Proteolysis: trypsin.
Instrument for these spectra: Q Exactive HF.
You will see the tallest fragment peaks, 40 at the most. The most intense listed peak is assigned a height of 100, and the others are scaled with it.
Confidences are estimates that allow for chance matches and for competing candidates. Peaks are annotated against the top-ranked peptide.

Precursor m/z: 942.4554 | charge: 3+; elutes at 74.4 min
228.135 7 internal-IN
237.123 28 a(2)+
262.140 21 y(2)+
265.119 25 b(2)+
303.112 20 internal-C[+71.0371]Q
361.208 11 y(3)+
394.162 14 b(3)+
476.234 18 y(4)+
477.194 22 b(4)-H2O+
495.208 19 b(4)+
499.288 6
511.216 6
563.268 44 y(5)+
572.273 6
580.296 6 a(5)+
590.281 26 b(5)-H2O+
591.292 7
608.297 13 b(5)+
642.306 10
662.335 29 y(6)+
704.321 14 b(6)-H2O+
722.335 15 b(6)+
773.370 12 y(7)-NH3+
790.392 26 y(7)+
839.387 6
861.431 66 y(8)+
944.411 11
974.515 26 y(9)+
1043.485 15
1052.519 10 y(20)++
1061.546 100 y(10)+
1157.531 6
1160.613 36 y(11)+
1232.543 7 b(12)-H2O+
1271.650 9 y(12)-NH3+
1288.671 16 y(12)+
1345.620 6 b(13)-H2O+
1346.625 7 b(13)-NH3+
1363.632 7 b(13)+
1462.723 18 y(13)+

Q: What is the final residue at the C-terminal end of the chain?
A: K, that is, lysine.

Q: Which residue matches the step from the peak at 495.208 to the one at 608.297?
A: Observed difference: 113.089. Matching residue: leucine or isoleucine (L/I). Residue mass: 113.084.

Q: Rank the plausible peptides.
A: TYETINPTDGSALC[+71.0371]QVSLAQVSDVDK
Est. probability: 99%

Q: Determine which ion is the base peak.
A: The ion observed at m/z 1061.546 is y(10)+. It represents the last 10 residues (SLAQVSDVDK), charge 1+.

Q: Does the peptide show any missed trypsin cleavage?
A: Zero.

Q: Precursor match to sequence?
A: Expected m/z 942.4552; deviation +0.2 ppm.

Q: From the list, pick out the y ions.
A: y2, y3, y4, y5, y6, y7, y8, y9, y10, y11, y12, y13 and y20.